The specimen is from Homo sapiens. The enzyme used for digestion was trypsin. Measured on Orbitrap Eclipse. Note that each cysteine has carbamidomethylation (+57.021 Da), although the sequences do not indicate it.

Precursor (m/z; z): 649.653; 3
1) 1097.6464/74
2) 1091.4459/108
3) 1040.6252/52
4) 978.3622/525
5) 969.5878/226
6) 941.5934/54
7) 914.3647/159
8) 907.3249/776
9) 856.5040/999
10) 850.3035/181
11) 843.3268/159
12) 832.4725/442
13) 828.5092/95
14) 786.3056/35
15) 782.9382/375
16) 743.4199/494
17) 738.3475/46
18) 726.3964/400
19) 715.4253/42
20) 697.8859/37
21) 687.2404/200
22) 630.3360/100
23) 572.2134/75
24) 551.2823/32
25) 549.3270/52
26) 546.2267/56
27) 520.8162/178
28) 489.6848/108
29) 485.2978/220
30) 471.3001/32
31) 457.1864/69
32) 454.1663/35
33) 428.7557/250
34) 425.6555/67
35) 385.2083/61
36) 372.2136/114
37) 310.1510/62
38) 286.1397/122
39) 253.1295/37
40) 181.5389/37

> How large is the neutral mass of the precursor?
1945.937 Da, the result of (m/z minus 1.00728) times 3.

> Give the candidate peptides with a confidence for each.
RPYGVGLLIAGYDDM[Oxidation]GPH (prob. 0.99)

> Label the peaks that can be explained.
| m/z | ion |
|---|---|
| 856.5040 | b8 |
| 907.3249 | y8 |
| 978.3622 | y9 |
| 743.4199 | b7 |
| 726.3964 | b7-NH3 |
| 428.7557 | b8(2+) |
| 969.5878 | b9 |
| 485.2978 | b9(2+) |
| 687.2404 | y6 |
| 850.3035 | y7 |
| 520.8162 | b10(2+) |
| 914.3647 | y9-CH4SO |
| 843.3268 | y8-CH4SO |
| 372.2136 | b7(2+) |
| 1091.4459 | y10 |
| 489.6848 | y9(2+) |
| 630.3360 | b6 |
| 828.5092 | a8 |
| 572.2134 | y5 |
| 1097.6464 | b11 |
| 457.1864 | y4 |
| 425.6555 | y7(2+) |
| 310.1510 | y3 |
| 546.2267 | y10(2+) |
| 941.5934 | a9 |
| 549.3270 | b11(2+) |
| 1040.6252 | b10 |
| 715.4253 | a7 |
| 253.1295 | y2 |
| 454.1663 | y8(2+) |
| 786.3056 | y7-CH4SO |